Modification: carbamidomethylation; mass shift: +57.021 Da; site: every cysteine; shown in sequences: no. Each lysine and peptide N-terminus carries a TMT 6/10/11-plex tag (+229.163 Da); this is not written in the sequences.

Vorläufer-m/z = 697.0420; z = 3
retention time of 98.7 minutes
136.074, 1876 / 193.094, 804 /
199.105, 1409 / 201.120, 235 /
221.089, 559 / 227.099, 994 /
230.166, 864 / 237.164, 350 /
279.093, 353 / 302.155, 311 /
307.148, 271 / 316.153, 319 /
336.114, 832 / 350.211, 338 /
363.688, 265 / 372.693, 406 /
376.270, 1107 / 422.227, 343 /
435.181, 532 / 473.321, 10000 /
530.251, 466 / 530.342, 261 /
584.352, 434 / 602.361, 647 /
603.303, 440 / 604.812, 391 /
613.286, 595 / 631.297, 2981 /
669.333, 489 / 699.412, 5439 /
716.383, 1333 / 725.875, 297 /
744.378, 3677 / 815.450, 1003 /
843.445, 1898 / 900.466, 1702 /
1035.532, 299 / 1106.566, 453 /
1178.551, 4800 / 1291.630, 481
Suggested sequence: GM[Oxidation]NT[Dehydrated]LVGYDLVPEPK, toss-up, 45%; or other, toss-up, 55%
Marked peaks: 473.321 [y2], 699.412 [y4], 1178.551 [b9], 744.378 [b5], 631.297 [b4], 843.445 [b6], 136.074 [imm. Y], 900.466 [b7], 199.105 [int(PE-CO)], 716.383 [a5], 376.270 [y1], 815.450 [a6], 227.099 [int(PE)], 230.166 [cleaved tag], 336.114 [int(GYD)], 193.094 [int(GY-CO)], 602.361 [y3], 613.286 [b4-H2O], 221.089 [int(GY)], 435.181 [int(VGYD)], 1291.630 [b10], 530.251 [b3-H2O], 603.303 [a4], 584.352 [y3-H2O], 279.093 [int(YD)], 237.164 [y2^2], 350.211 [y4^2]

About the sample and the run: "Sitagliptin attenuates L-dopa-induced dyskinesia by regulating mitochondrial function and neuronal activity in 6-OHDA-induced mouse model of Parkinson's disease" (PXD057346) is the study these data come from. The sample originates from Mus musculus. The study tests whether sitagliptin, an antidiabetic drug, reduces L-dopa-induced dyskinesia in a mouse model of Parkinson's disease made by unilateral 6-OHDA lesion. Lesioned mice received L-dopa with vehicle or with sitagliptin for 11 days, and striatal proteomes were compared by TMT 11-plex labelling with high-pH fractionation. Conditions of this sample: run type: fraction series; material: striatum; mixed conditions: vehicle + L-dopa and sitagliptin + L-dopa; fraction: fraction 05. Proteins were subjected to digestion with trypsin. MS2 spectra: HCD, acquired on Orbitrap Exploris 240.